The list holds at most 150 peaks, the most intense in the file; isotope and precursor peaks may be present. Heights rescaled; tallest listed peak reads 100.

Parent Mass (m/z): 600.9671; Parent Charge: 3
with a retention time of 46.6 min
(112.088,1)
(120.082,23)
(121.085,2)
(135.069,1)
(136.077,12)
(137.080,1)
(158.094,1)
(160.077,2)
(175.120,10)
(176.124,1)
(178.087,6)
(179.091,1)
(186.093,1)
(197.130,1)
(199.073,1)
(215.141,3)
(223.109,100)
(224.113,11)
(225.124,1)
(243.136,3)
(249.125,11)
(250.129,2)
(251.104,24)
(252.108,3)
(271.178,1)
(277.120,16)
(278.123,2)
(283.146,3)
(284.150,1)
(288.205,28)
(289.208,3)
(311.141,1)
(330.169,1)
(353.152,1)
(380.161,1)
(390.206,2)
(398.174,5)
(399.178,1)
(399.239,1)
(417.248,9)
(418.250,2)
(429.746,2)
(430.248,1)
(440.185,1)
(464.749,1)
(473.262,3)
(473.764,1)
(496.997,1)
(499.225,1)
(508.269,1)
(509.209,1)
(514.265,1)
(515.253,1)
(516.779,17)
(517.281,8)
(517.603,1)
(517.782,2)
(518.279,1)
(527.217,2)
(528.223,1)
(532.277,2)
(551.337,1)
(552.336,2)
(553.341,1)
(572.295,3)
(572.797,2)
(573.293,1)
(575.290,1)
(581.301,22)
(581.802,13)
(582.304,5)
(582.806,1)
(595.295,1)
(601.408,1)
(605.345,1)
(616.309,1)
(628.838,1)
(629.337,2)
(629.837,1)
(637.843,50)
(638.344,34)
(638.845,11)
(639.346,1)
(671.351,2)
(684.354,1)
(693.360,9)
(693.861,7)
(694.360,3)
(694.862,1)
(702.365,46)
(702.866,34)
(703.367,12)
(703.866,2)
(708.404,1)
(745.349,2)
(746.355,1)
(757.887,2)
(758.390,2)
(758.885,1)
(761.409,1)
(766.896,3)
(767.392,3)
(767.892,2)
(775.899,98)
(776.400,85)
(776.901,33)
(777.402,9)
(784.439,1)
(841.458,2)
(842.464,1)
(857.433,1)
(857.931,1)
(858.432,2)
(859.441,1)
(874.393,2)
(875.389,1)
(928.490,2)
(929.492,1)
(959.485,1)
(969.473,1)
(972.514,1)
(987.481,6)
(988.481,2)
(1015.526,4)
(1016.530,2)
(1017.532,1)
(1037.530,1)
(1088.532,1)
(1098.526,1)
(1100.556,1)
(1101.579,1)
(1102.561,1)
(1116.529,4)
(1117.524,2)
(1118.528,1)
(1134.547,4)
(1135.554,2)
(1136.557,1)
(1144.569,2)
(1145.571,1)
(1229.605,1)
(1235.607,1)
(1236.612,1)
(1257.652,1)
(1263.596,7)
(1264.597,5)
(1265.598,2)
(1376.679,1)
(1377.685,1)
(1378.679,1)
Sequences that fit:
#1 SYFELESSGLRDEIR, probability 0.99
Formula: C78H121N21O28
Error: +5.8 ppm
Explained intensity: 91%
Bond coverage: 12 of 14
Source protein: Protein kinase C-binding protein NELL1 (NELL1, Q92832)
Protein's organism: Homo sapiens
Peak annotations: 175.120: y1; 288.205: y2; 417.248: y3; 532.277: y4; 429.746: y7^2; 473.262: y8^2; 516.779: y9^2; 581.301: y10^2; 637.843: y11^2; 702.365: y12^2; 775.899: y13^2; 517.603: y13^3; 857.433: y14^2; 251.104: b2; 398.174: b3; 527.217: b4; 158.094: y1-NH3; 271.178: y2-NH3; 399.239: y3-H2O; 514.265: y4-H2O; 515.253: y4-NH3; 671.351: y5-NH3; 784.439: y6-NH3; 841.458: y7-NH3; 928.490: y8-NH3; 464.749: y8-NH3^2; 1015.526: y9-NH3; 508.269: y9-NH3^2; 1144.569: y10-NH3; 572.295: y10-H2O^2; 1257.652: y11-NH3; 628.838: y11-H2O^2; 693.360: y12-H2O^2; 766.896: y13-H2O^2; 767.392: y13-NH3^2; 380.161: b3-H2O; 509.209: b4-H2O; 223.109: a2; 499.225: a4; 595.295: precursor-NH3^3; 215.141: int(EL-CO); 225.124: int(EL-H2O); 243.136: int(EL); 249.125: int(FE-CO); 277.120: int(FE); 283.146: int(YF-CO); 311.141: int(YF); 330.169: int(LES); 390.206: int(FEL); 440.185: int(YFE); 112.088: immonium R-NH3; 120.082: immonium F; 136.077: immonium Y; 121.085: immonium F isotope; 137.080: immonium Y isotope; 176.124: y1 isotope; 224.113: a2 isotope; 250.129: int(FE-CO) isotope; 252.108: b2 isotope; 278.123: int(FE) isotope; 284.150: int(YF-CO) isotope; 289.208: y2 isotope; 399.178: b3 isotope; 418.250: y3 isotope; 430.248: y7^2 isotope; 473.764: y8^2 isotope; 517.281: y9^2 isotope; 517.782: y9^2 2nd isotope; 528.223: b4 isotope; 572.797: y10-H2O^2 isotope; 573.293: y10-H2O^2 2nd isotope; 581.802: y10^2 isotope; 582.304: y10^2 2nd isotope; 582.806: y10^2 3rd isotope; 629.337: y11-H2O^2 isotope; 629.837: y11-H2O^2 2nd isotope; 638.344: y11^2 isotope; 638.845: y11^2 2nd isotope; 639.346: y11^2 3rd isotope; 693.861: y12-H2O^2 isotope; 694.360: y12-H2O^2 2nd isotope; 694.862: y12-H2O^2 3rd isotope; 702.866: y12^2 isotope; 703.367: y12^2 2nd isotope; 703.866: y12^2 3rd isotope; 767.892: y13-NH3^2 isotope; 776.400: y13^2 isotope; 776.901: y13^2 2nd isotope; 777.402: y13^2 3rd isotope; 842.464: y7-NH3 isotope; 857.931: y14^2 isotope; 858.432: y14^2 2nd isotope; 929.492: y8-NH3 isotope; 1016.530: y9-NH3 isotope; 1017.532: y9-NH3 2nd isotope; 1145.571: y10-NH3 isotope

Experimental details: The sample was taken from Homo sapiens. For these spectra the fragmentation method was HCD.